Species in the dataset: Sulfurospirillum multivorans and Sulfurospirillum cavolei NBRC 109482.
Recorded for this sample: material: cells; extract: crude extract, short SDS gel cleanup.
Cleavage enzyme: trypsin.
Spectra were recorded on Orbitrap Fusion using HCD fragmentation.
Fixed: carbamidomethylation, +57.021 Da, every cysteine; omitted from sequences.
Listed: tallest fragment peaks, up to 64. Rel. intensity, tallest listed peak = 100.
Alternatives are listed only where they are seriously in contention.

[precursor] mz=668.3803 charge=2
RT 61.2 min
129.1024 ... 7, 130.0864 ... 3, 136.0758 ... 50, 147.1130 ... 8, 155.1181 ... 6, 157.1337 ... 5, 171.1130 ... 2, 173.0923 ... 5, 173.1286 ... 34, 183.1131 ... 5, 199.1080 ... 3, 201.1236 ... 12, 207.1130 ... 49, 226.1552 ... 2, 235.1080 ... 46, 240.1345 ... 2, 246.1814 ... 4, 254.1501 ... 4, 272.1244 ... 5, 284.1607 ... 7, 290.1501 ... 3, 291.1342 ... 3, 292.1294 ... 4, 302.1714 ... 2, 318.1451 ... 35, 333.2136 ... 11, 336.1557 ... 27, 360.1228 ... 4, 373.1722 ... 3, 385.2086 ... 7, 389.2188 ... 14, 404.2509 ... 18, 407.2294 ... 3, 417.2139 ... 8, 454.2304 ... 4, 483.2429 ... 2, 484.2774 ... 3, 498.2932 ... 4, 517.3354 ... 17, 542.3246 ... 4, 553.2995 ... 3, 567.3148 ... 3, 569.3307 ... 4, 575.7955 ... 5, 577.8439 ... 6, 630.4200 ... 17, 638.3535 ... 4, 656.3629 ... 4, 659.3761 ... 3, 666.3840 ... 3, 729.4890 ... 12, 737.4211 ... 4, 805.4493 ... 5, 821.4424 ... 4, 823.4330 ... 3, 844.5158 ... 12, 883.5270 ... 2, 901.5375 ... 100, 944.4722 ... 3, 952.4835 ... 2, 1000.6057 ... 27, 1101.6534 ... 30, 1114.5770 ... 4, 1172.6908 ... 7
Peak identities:
147.11,y1
246.18,y2
333.21,y3
404.25,y4
517.34,y5
630.42,y6
729.49,y7
844.52,y8
901.54,y9
1000.61,y10
1101.65,y11
1172.69,y12
235.11,b2
336.16,b3
129.10,y1-18
130.09,y1-17
883.53,y9-18
542.32,y11-18(2+)
577.84,y12-18(2+)
318.15,b3-18
417.21,b4-18
207.11,a2
659.38,p-18(2+)
173.09,internal AT
173.13,internal TV-28
183.11,internal TV-18
201.12,internal TV
272.12,internal VGD
373.17,internal TVGD
385.21,internal GDVI
136.08,immonium Y
Proposed sequence: YATVGDVIIASVK (99%)
Theoretical neutral mass: 1334.7446 Da
Mass error: +1.1 ppm
Intensity explained: 82%
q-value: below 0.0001
Protein: Large ribosomal subunit protein uL14 (rplN, A0AA86E0N2)
Position in protein: 32-44
Species: Sulfurospirillum multivorans
Residues whose order the peaks leave open: none